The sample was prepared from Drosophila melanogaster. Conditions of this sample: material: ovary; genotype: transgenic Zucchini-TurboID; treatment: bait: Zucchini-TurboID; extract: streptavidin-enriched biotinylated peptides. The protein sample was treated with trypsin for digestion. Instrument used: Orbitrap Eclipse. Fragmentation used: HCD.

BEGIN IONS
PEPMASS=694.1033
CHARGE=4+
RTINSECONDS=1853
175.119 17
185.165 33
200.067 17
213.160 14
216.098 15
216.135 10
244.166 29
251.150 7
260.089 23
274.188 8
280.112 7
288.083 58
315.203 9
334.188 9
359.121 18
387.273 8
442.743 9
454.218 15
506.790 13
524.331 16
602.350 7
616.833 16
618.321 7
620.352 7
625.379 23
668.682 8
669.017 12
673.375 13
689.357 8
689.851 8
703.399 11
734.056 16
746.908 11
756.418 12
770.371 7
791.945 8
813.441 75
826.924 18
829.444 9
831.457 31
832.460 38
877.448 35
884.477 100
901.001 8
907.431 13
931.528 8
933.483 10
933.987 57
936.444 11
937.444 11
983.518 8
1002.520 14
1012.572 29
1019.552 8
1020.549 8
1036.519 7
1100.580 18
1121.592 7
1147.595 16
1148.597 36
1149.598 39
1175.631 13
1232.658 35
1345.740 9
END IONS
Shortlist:
1) [+57.0215]-DDASKPVHLTC[+57.0215]FIGYKAGMTHIVR, moderate, 70%
Observed mass: 2772.384 Da
Labelled peaks:
175.119: y1+ +R
274.188: y2+ +V
387.273: y3+ +I
524.331: y4+ +H
625.379: y5+ +T
756.418: y6+ +M
813.441: y7+ +G
884.477: y8+ +A
442.743: y8++
1012.572: y9+ +K
506.790: y9++
1175.631: y10+ +Y
1232.658: y11+ +G
616.833: y11++
1345.740: y12+ +I
673.375: y12++
746.908: y13++ +F
826.924: y14++ +C[+57.0215]
877.448: y15++ +T
933.987: y16++ +L
1002.520: y17++ +H
668.682: y17+++
1100.580: y19++ +PV
734.056: y19+++
829.444: y22+++ +ASK
288.083: b2+ +[+57.0215]-DD
359.121: b3+ +A
770.371: b7+
907.431: b8+ +H
454.218: b8++
260.089: a2+
689.851: parent-NH3++++
185.165: internal IV-CO
213.160: internal IV
216.135: internal SK
251.150: internal HL
334.188: internal PVH
669.017: y17+++ isotope